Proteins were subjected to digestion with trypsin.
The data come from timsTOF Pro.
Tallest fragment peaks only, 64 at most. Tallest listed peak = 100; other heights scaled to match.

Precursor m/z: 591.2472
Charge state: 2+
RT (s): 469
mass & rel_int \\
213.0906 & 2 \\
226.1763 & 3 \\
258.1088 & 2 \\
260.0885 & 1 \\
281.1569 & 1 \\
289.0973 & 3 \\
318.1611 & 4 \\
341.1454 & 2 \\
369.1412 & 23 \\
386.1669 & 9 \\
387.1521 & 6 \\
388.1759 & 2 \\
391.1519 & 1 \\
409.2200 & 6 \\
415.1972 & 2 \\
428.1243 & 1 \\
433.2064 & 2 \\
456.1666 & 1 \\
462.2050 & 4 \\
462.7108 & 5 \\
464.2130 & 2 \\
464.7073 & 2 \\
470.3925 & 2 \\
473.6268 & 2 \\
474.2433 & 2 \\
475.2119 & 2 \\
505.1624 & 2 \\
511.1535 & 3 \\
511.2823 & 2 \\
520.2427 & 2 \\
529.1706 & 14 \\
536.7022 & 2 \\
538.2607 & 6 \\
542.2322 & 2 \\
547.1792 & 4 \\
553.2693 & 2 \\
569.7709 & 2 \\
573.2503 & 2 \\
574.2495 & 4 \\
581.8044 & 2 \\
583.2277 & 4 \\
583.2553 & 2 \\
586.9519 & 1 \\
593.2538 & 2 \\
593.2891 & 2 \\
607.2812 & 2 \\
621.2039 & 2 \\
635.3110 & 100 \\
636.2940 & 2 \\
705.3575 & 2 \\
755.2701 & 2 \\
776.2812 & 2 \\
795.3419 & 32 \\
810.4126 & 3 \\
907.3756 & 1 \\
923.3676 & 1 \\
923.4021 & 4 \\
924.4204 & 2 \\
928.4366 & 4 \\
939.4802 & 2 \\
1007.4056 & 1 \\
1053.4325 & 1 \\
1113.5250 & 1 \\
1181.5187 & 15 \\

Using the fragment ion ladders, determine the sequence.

The precursor ion (m/z 591.2472, charge 2+) has a neutral mass of 1180.480 Da.

y series | from C-terminus | start H2O + H+ (19.018):
y 409.2200: +390.2022 = an unresolved gap
y 538.2607: +129.0407 = E
y 635.3110: +97.0503 = P
y 795.3419: +160.0309 = C(+57.02)
y 923.4021: +128.0602 = Q
MH+ - last y ion: 258.09 = maybe E + E

b series | from N-terminus | start H+ (1.007):
b 387.1521: +386.1448 = an unresolved gap
b 547.1792: +160.0271 = C(+57.02)

Partial sequence: {258.09}QC(+57.02)PE{390.2022}.

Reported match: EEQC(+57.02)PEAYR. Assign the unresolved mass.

EE weighs 258.085, for the gap of 258.09.
AYR weighs 390.202, for the gap of 390.2022.
Total: 1180.482 Da calculated, 1180.480 Da from the precursor.

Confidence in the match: very strong, 99%
Explained peaks: 635.3110 (y5+) | 795.3419 (y6+) | 369.1412 (b3-H2O+) | 529.1706 (b4-H2O+) | 538.2607 (y4+) | 409.2200 (y3+) | 387.1521 (b3+) | 923.4021 (y7+) | 318.1611 (y5++) | 462.2050 (y7++) | 547.1792 (b4+) | 289.0973 (int. QC(+57.02)) | 520.2427 (y4-H2O+) | 755.2701 (b6-H2O+) | 258.1088 (int. EQ)